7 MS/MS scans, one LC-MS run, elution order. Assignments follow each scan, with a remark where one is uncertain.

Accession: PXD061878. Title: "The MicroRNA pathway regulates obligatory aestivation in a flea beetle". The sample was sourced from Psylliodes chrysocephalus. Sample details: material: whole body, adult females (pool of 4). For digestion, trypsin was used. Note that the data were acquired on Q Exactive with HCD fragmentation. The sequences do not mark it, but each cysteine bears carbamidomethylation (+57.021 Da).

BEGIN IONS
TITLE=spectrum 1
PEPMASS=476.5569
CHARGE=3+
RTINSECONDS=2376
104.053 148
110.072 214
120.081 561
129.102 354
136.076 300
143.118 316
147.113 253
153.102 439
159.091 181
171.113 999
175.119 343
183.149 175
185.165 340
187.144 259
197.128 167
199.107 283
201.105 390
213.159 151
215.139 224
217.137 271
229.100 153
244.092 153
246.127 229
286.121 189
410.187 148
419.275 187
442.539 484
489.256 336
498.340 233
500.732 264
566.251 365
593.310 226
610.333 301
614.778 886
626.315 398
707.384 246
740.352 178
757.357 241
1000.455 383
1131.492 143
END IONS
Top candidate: TPPMGWMHWQR as its M+1 isotope
Confidence in the match: 99%
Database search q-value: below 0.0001
Measured neutral mass: 1426.649 Da (M+1 peak)
Peak annotations:
- 171.113: a2+
- 614.778: y9++
- 442.539: y10+++
- 626.315: y4+
- 201.105: int. PM-CO
- 1000.455: y7+
- 566.251: y8++
- 175.119: y1+
- 489.256: y3+
- 199.107: b2+
- 500.732: y7++
- 757.357: y5+
- 110.072: immonium H
- 286.121: int. PMG
- 159.091: immonium W
- 229.100: int. PM
- 104.053: immonium M
- 410.187: y9+++
- 1131.492: y8+

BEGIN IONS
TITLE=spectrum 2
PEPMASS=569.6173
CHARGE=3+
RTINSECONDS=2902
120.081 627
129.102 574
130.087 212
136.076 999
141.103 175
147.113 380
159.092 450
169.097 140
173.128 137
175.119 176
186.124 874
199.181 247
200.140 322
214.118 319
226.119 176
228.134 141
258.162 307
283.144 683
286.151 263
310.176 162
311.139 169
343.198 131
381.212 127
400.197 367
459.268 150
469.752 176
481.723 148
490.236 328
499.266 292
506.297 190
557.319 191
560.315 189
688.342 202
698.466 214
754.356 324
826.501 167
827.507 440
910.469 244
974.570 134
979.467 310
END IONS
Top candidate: NVWVVEPQNMQAYK as its M+1 isotope
Confidence in the match: 99%
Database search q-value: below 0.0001
Measured neutral mass: 1705.830 Da (M+1 peak)
Peak annotations:
- 136.076: immonium Y
- 186.124: a2+
- 129.102: y1-H2O+
- 159.092: immonium W
- 147.113: y1+
- 400.197: b3+
- 490.236: y8++
- 754.356: y6+
- 214.118: b2+
- 979.467: y8+
- 499.266: b4+
- 130.087: y1-NH3+
- 226.119: int. PQ
- 310.176: y2+
- 481.723: y8-NH3++
- 381.212: y3+

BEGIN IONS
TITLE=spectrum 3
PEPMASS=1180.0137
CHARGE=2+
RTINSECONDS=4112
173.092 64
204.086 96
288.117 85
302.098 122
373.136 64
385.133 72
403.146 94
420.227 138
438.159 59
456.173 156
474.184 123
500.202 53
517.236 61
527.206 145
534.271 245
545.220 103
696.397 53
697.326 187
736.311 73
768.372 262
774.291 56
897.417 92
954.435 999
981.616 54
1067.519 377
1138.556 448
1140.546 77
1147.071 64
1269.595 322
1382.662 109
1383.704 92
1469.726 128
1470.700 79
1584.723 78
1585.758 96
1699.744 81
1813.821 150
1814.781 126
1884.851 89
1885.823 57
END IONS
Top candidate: TADDAANDDSLMAIGEAYNCLK as its M+1 isotope
Confidence in the match: 99%
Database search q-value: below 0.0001
Measured neutral mass: 2358.013 Da (M+1 peak)
Peak annotations:
- 954.435: y8+
- 1138.556: y10+
- 1067.519: y9+
- 1269.595: y11+
- 768.372: y6+
- 534.271: y4+
- 456.173: b5-H2O+
- 1813.821: y16+
- 527.206: b6-H2O+
- 420.227: y3+
- 474.184: b5+
- 302.098: int. ADD
- 545.220: b6+
- 403.146: b4+
- 897.417: y7+
- 1884.851: y17+
- 288.117: b3+
- 385.133: b4-H2O+
- 173.092: b2+
- 373.136: int. ADDA
- 774.291: b8+

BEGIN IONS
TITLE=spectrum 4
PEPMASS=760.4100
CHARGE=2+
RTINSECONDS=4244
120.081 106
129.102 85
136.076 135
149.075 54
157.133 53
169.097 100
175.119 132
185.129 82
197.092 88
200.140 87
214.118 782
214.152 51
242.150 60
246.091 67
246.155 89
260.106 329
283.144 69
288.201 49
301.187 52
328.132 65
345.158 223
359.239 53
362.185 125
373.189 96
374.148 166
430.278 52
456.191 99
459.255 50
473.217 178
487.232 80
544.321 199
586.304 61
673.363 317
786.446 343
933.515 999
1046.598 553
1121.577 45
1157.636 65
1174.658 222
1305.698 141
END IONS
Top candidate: VNMQIFLENALAR as its M+1 isotope
Confidence in the match: 99%
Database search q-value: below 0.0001
Measured neutral mass: 1518.805 Da (M+1 peak)
Peak annotations:
- 933.515: y8+
- 214.118: b2+
- 1046.598: y9+
- 786.446: y7+
- 260.106: int. MQ
- 673.363: y6+
- 345.158: b3+
- 1174.658: y10+
- 544.321: y5+
- 473.217: b4+
- 374.148: int. NMQ
- 1305.698: y11+
- 175.119: y1+
- 120.081: immonium F
- 456.191: b4-NH3+
- 373.189: int. MQI
- 246.155: y2+
- 197.092: b2-NH3+
- 185.129: int. AL
- 487.232: int. NMQI
- 246.091: int. NM
- 1157.636: y10-NH3+
- 328.132: b3-NH3+
- 586.304: b5+
- 242.150: int. QI
- 157.133: int. AL-CO
- 359.239: y3+
- 430.278: y4+

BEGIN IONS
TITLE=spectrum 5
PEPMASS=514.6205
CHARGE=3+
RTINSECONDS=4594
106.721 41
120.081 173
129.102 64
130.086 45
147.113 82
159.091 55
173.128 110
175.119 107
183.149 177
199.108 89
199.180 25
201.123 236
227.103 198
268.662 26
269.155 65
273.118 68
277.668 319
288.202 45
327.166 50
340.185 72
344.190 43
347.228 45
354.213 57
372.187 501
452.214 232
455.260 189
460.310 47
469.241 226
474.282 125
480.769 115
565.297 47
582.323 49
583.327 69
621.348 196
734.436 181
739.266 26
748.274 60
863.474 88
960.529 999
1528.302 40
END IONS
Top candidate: VTGNPLPEIFWLR
Confidence in the match: 75%
Measured neutral mass: 1540.840 Da
Peak annotations:
- 960.529: y7+
- 372.187: b4+
- 201.123: b2+
- 452.214: b5-NH3+
- 469.241: b5+
- 227.103: int. PE
- 621.348: y4+
- 734.436: y5+
- 120.081: immonium F
- 474.282: y3+
- 480.769: y7++
- 173.128: a2+
- 175.119: y1+
- 199.108: int. PE-CO
- 863.474: y6+
- 340.185: int. LPE
- 273.118: int. TGN
- 159.091: immonium W
- 582.323: b6+
- 565.297: b6-NH3+
- 288.202: y2+
- 344.190: a4+

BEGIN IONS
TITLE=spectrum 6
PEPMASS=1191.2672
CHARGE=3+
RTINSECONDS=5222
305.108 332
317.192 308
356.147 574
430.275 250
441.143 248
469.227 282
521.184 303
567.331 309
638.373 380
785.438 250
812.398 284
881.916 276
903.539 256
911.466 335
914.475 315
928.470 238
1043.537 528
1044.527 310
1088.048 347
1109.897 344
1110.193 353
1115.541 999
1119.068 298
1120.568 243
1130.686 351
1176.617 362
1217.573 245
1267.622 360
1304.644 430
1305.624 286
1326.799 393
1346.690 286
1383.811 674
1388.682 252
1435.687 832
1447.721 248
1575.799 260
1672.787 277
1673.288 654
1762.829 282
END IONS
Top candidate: LLPEELTEIVKEIDADGNGVMNFEEFAHLAAR as its M+1 isotope
Confidence in the match: 90%
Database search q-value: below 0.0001
Measured neutral mass: 3570.780 Da (M+1 peak)
Peak annotations:
- 1115.541: y30+++
- 1435.687: y12+
- 1673.288: y30++ isotope
- 356.147: int. PEE
- 1043.537: y9+
- 1304.644: y11+
- 638.373: y6+
- 914.475: y8+
- 567.331: y5+
- 317.192: y3+
- 1762.829: y16+
- 469.227: int. LPEE
- 1672.787: y30++
- 881.916: y16++
- 430.275: y4+
- 785.438: y7+
- 1217.573: y22++

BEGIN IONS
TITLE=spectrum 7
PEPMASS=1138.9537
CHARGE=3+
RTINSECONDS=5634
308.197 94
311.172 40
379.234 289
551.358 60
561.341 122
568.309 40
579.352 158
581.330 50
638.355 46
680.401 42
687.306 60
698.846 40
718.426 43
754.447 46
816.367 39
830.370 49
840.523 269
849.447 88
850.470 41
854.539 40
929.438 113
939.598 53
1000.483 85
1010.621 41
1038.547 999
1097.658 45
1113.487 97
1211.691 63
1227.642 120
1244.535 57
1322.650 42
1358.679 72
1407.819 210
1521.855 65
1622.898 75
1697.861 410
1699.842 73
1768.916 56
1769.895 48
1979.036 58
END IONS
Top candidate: ALAECAAE(me)VAPDALIGIITNPVNSAVPIAAEVLK
Confidence in the match: 35%
Measured neutral mass: 3413.839 Da
Peak annotations:
- 840.523: y8+
- 1407.819: y14+
- 929.438: b9+
- 1000.483: b10+
- 1622.898: y16+
- 1521.855: y15+
- 1211.691: y12+
- 687.306: b7+
- 939.598: y9+
- 581.330: int. PIAAEV
- 830.370: b8+
- 1097.658: y11+
- 1010.621: y10+
- 568.309: int. PVNSAV
- 311.172: int. NPV